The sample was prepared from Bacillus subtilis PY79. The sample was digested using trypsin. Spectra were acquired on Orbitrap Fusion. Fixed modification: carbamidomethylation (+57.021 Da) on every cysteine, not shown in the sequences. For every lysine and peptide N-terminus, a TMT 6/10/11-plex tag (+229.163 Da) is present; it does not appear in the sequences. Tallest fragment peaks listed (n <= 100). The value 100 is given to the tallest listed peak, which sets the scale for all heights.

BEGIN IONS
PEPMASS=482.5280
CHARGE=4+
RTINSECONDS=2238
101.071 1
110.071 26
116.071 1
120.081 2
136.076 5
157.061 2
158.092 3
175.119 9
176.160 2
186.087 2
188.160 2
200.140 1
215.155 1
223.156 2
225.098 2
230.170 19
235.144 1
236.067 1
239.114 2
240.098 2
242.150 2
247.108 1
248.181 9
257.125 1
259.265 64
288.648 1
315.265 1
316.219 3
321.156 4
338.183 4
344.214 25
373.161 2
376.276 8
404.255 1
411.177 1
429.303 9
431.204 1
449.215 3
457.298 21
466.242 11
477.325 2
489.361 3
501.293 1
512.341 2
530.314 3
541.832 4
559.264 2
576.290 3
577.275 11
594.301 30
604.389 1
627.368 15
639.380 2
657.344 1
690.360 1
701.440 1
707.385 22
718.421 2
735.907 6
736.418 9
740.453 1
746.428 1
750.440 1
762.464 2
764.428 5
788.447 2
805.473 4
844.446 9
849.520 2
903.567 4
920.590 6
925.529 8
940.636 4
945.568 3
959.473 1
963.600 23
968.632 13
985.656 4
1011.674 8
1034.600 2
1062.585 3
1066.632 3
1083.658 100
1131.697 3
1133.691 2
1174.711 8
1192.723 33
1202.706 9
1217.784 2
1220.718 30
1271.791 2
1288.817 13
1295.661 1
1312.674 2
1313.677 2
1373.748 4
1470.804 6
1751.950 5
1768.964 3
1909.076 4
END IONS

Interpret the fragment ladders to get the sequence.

The uncharged mass of the precursor at m/z 482.5280 (4+) is 1926.083 Da.

y ions, from the C-terminus, starting at water plus a proton (19.018):
y1 175.119: +156.101 = R
y2 338.183: +163.064 = Y
y3 466.242: +128.059 = Q
y4 594.301: +128.059 = Q
y5 707.385: +113.084 = L/I
y6 844.446: +137.061 = H
y7 959.473: +115.027 = a mass that would fit D
y9 1373.748: +414.275 = a mass that would fit G + K(+229.16)
y10 1470.804: +97.056 = P
Gap between the last y ion and the whole peptide (MH+): 456.29 = a mass that would fit A + R, or L/I + N, or Q + V, after taking off the terminal +229.16

Beginning at a proton (1.007), read the b ions from the N-terminus:
b1 344.214: +343.207 = N with the terminal +229.16
b2 457.298: +113.084 = L/I
b ion 968.632: +511.334 = an unresolved gap
b ion 1083.658: +115.026 = a mass that would fit D
b ion 1220.718: +137.060 = H

These singly charged ions give only part of the sequence: NLP<gap 414.275><gap 115.026>HLQQYR. L = Leu or Ile.

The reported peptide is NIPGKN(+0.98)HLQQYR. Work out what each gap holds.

414.275 = GK(+229.16) (calculated 414.279)
115.026 = N(+0.98) (calculated 115.027)
Its calculated mass is 1926.084 Da, and the precursor gives 1926.083.

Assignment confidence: 99%
Assignments: y1 +R at 175.119 | y2 +Y at 338.183 | y3 +Q at 466.242 | y4 +Q at 594.301 | y5 +L at 707.385 | y6 +H at 844.446 | y7 +N(+0.98) at 959.473 | y9 +GK at 1373.748 | y10 +P at 1470.804 | y10(2+) at 735.907 | b1 +N at 344.214 | b2 +I at 457.298 | b5 +PGK at 968.632 | b6 +N(+0.98) at 1083.658 | b7 +H at 1220.718 | y1-NH3 at 158.092 | y2-NH3 at 321.156 | y3-NH3 at 449.215 | y4-H2O at 576.290 | y4-NH3 at 577.275 | y5-NH3 at 690.360 | b6-NH3 at 1066.632 | b7-H2O at 1202.706 | a1 at 316.219 | a2 at 429.303 | a5 at 940.636 | a7 at 1192.723 | internal-LQ at 242.150 | internal-QQ at 257.125 | internal-PGK at 512.341 | internal-GKN(+0.98) at 530.314 | internal-PGKN(+0.98) at 627.368 | internal-PGKN(+0.98)H at 764.428 | imm Q at 101.071 | imm H at 110.071 | imm Y at 136.076 | whole tag at 230.170